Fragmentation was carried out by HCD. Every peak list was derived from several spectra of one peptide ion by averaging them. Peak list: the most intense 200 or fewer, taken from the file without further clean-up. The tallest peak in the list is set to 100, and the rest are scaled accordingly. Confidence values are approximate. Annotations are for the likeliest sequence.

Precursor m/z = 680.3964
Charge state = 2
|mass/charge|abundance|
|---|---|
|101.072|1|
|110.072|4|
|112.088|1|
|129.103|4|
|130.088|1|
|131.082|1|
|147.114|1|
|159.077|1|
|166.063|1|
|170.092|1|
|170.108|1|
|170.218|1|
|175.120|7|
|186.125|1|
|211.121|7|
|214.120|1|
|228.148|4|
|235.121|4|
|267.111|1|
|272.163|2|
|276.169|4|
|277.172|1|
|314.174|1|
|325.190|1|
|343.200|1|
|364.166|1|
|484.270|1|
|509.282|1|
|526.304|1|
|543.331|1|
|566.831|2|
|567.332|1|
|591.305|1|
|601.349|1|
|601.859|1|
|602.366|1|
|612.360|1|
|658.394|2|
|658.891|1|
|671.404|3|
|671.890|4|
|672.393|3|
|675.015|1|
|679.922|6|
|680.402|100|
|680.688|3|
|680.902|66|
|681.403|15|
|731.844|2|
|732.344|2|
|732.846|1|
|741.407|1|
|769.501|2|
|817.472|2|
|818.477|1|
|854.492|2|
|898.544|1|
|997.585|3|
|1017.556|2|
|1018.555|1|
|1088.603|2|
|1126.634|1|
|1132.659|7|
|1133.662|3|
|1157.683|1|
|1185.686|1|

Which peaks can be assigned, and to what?
- parent^2, 680.40
- parent^2+i, 680.90
- parent^2+2i, 681.40
- y1, 175.12
- y10, 1132.66
- b2-17, 211.12
- parent-17^2, 671.89
- b2, 228.15
- imm H, 110.07
- internal PH, 235.12
- y10+i, 1133.66
- parent-17^2+i, 672.39
- parent-18^2, 671.40
- b7, 817.47
- internal GTL, 272.16
- y10^2, 566.83
- y7, 769.50
- y5, 543.33
- b11, 1185.69
- y5-17, 526.30
- a11, 1157.68
- y8, 898.54
- y10^2+i, 567.33
- b7+i, 818.48
- internal GT, 159.08
- internal PHE, 364.17
- b5, 591.31
- imm R-17, 112.09
- internal HE, 267.11
- internal GT-28, 131.08

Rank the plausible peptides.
{"ARPHELLPGTLR": 0.99}

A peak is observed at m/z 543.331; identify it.
m/z 543.331 represents y5, namely the last 5 residues (PGTLR), charge 1+.

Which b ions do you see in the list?
b2, b5, b7 and b11.